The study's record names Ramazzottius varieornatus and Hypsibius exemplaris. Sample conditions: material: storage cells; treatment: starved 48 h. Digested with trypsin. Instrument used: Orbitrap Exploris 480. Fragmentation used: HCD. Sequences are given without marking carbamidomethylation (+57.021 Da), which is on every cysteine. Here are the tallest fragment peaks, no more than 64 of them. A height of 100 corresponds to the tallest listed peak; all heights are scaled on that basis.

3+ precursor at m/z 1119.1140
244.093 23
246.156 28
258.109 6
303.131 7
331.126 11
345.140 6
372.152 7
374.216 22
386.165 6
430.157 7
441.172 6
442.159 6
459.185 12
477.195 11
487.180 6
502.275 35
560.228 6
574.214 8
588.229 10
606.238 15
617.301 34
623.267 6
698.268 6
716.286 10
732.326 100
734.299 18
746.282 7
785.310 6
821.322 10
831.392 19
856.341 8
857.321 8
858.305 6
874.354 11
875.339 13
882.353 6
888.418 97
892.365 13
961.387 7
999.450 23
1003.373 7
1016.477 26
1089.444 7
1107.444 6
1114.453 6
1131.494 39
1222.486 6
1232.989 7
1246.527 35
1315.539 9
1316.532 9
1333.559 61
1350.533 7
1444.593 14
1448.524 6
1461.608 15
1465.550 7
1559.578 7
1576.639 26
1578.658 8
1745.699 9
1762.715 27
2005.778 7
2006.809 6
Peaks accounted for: 244.093: b3-H2O, 246.156: y2, 258.109: int QE, 303.131: int SSQ, 331.126: b4-H2O, 345.140: int SQE, 372.152: int QDQ, 374.216: y3, 386.165: int QEQ, 430.157: int DQGE, 459.185: b5-H2O, 477.195: b5, 487.180: int QDQD, 502.275: y4, 588.229: b6-H2O, 606.238: b6, 617.301: y5, 716.286: b7-H2O, 732.326: y6, 734.299: b7, 821.322: b8, 831.392: y7, 874.354: b9-H2O, 875.339: b9-NH3, 888.418: y8, 892.365: b9, 961.387: b10-H2O, 999.450: y9-NH3, 1016.477: y9, 1089.444: b11-H2O, 1107.444: b11, 1131.494: y10, 1222.486: b12, 1246.527: y11, 1315.539: y12-H2O, 1316.532: y12-NH3, 1333.559: y12, 1350.533: b13, 1444.593: y13-NH3, 1448.524: b14-NH3, 1461.608: y13, 1465.550: b14, 1576.639: y14, 1745.699: y16-NH3, 1762.715: y16, 2005.778: y18
Best match: SSSSQEQSASQDQDQGEDQSDDQGVDDQQAR (confidence 0.99)
Formula: C125H195N43O66 | Calculated mass: 3354.3224 Da | Bonds covered: 23 of 30 | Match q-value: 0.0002 | Organism: Ramazzottius varieornatus | Neutral mass: 3354.320 Da